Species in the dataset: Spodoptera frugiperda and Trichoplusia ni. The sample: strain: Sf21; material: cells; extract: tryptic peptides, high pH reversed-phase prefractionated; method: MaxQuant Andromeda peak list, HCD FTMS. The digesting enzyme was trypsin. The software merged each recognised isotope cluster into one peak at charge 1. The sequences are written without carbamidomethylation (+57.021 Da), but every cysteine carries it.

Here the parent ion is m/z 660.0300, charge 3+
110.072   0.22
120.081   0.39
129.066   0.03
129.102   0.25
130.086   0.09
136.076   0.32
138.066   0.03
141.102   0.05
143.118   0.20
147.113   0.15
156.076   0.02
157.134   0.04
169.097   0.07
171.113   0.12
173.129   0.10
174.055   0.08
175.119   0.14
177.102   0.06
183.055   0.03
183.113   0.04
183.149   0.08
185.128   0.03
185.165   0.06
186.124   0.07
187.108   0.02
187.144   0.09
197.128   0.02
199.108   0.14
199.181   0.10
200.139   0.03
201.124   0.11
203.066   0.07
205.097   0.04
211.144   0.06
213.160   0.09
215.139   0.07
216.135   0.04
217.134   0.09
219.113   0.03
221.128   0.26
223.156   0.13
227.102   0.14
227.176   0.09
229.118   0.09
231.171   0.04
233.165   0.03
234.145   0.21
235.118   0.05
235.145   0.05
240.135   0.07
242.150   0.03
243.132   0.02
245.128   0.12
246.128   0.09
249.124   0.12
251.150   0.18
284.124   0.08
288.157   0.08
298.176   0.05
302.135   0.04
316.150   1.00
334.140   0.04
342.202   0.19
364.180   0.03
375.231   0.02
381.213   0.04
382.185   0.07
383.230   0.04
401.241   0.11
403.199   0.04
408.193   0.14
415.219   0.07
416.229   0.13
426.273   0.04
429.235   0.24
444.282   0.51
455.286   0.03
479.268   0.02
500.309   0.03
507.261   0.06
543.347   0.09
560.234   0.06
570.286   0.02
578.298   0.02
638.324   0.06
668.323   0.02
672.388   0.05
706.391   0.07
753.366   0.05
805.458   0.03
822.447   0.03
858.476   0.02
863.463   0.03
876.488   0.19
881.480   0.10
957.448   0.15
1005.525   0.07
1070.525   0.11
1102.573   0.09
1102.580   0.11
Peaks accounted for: 147.11 y1 | 234.15 y2 | 444.28 y4 | 543.35 y5 | 672.39 y6 | 1005.53 y9 | 186.12 b2 | 706.39 b6 | 805.46 b7 | 876.49 b8 | 1102.58 b10 | 129.10 y1-H2O | 130.09 y1-NH3 | 216.14 y2-H2O | 426.27 y4-H2O | 578.30 y11-H2O^2 | 169.10 b2-NH3 | 141.10 b3-H2O^2 | 858.48 b8-H2O | 284.12 int. PEG | 298.18 int. PLS | 334.14 int. EGF | 408.19 int. PFY | 507.26 int. PFYV | 560.23 int. PEGFE | 120.08 immonium F | 136.08 immonium Y
Candidate peptides:
1) GKLPFYVAPEGFEVPLSK 0.99
Error: +3.5 ppm; Intensity explained: 33%; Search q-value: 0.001; Order not shown by the fragments: G1-K2, L3-Y6, G11-F12, P15-L16